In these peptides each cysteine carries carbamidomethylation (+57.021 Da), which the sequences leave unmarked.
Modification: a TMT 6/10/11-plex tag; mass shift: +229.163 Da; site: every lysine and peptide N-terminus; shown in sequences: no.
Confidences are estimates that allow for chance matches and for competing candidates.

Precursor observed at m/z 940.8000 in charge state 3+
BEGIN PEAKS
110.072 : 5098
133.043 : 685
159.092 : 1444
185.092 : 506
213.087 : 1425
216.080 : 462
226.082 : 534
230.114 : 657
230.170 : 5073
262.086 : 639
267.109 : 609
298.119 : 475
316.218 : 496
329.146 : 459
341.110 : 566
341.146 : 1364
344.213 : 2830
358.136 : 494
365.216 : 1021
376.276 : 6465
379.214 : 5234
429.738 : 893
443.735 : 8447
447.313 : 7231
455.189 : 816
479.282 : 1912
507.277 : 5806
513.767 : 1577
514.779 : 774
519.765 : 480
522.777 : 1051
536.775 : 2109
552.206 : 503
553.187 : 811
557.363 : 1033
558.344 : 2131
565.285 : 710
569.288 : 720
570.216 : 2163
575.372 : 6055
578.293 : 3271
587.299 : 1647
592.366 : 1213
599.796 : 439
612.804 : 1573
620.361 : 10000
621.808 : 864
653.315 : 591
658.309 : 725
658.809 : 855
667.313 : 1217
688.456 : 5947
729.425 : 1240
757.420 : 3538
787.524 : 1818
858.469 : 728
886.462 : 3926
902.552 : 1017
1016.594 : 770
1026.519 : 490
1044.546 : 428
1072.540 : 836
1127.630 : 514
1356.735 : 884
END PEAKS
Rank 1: NYLHEWTCMPDQNDVIQAK
Confidence: 99%
PTMs: only the fixed ones
Molecular formula: C118[13C]8H192N30[15N]2O37S2
Explained intensity: 88%
Protein: Nebulin (Neb, A0A571BF58)
Protein positions: 4807-4825
Residues the ladder does not order: P10-Q12
Fragment ions:
immonium H: 110.072
immonium C(cam): 133.043
immonium W: 159.092
int PD-28: 185.092
int PD: 213.087
cleaved tag: 230.170
int TC: 262.086
int HE: 267.109
a(1): 316.218
int NDV: 329.146
int PDQ: 341.146
b(1): 344.213
int DQN: 358.136
y(1): 376.276
b(4)^2: 379.214
b(5)^2: 443.735
y(2): 447.313
int PDQN: 455.189
a(2): 479.282
b(2): 507.277
b(6)^2: 536.775
y(3)-18: 557.363
y(3)-17: 558.344
int PDQND: 570.216
y(3): 575.372
b(7)-18^2: 578.293
b(7)^2: 587.299
a(3): 592.366
b(3): 620.361
b(8)-18^2: 658.309
b(8)-18^2 iso1: 658.809
b(8)^2: 667.313
y(4): 688.456
a(4): 729.425
b(4): 757.420
y(5): 787.524
a(5): 858.469
b(5): 886.462
y(6): 902.552
y(7): 1016.594
a(6): 1044.546
b(6): 1072.540
y(8)-17: 1127.630
y(10): 1356.735

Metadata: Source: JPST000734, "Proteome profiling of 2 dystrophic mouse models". The specimen is from Mus musculus. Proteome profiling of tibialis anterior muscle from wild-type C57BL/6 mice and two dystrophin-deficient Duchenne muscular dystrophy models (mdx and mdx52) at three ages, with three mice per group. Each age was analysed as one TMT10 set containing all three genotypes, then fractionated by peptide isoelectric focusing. Sample conditions: strain: C57BL/6 background; material: tibialis anterior muscle; health: mixed: healthy and Duchenne muscular dystrophy models; time: 16 weeks of age; multiplexed genotypes: wild type, mdx, mdx52 (3 mice each); fraction: IEF fraction 52. The digesting enzyme was trypsin. Note that the data were acquired on Q Exactive with HCD fragmentation.